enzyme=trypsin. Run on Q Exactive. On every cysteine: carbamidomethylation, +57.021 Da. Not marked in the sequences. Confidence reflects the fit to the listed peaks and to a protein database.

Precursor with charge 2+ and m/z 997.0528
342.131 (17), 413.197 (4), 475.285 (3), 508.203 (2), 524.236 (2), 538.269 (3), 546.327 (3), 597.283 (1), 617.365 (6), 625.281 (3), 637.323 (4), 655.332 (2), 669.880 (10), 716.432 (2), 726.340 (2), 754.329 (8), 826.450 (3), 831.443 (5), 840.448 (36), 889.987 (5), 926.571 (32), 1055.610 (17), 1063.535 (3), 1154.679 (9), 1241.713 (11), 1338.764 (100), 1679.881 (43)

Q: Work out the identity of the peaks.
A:
| m/z | ion |
|---|---|
| 1338.764 | y14 |
| 1679.881 | y17 |
| 840.448 | y17^2 |
| 926.571 | y10 |
| 342.131 | internal PDE |
| 1055.610 | y11 |
| 1241.713 | y13 |
| 669.880 | y14^2 |
| 1154.679 | y12 |
| 617.365 | y7 |
| 831.443 | y17-H2O^2 |
| 889.987 | y18^2 |
| 637.323 | b6-H2O |
| 625.281 | internal PDEPSV |
| 475.285 | y5 |
| 546.327 | y6 |
| 716.432 | y8 |
| 655.332 | b6 |

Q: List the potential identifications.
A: LTVPDEPSVEPLVAASALGK [fairly confident]

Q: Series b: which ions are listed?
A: b6.

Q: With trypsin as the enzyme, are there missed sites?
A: Zero missed sites.

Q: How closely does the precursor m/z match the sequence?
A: +6.6 ppm, based on a calculated m/z of 997.0462.

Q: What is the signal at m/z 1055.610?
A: The signal at m/z 1055.610 is annotated y11: the last 11 residues (EPLVAASALGK), charge 1+.